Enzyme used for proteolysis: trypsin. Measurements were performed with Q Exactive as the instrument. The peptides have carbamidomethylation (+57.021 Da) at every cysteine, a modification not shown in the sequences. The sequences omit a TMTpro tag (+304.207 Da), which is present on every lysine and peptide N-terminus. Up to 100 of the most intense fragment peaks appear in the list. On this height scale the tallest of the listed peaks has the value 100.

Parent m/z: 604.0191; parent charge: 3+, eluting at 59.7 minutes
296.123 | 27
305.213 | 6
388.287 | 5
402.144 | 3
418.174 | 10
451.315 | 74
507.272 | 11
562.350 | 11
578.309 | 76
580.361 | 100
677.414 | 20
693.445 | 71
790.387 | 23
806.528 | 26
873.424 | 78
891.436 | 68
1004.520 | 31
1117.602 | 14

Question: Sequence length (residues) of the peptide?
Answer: A total of 11 residues.

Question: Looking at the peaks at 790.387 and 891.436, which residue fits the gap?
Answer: gap=101.049; residue=threonine (T); residue mass=101.048

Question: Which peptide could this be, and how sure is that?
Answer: SDAPDTLLLEK
How sure: 99%
Alternative assignments: nothing close

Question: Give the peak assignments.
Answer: tag ion at 305.21, y1 at 451.32, b2 at 507.27, y2-H2O at 562.35, b3 at 578.31, y2 at 580.36, y3 at 693.45, b5 at 790.39, y4 at 806.53, b6-H2O at 873.42, b6 at 891.44, b7 at 1004.52, b8 at 1117.60

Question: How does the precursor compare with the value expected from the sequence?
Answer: The calculated m/z is 604.0200, so the error is -1.4 ppm.

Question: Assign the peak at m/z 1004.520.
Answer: The m/z 1004.520 peak is b7, meaning the first 7 residues (SDAPDTL), charge 1+.

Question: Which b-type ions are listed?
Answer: b2, b3, b5, b6, b7 and b8.

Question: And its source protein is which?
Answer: Geranylgeranyl transferase type-2 subunit beta (RABGGTB, P53611), residues 12 to 22.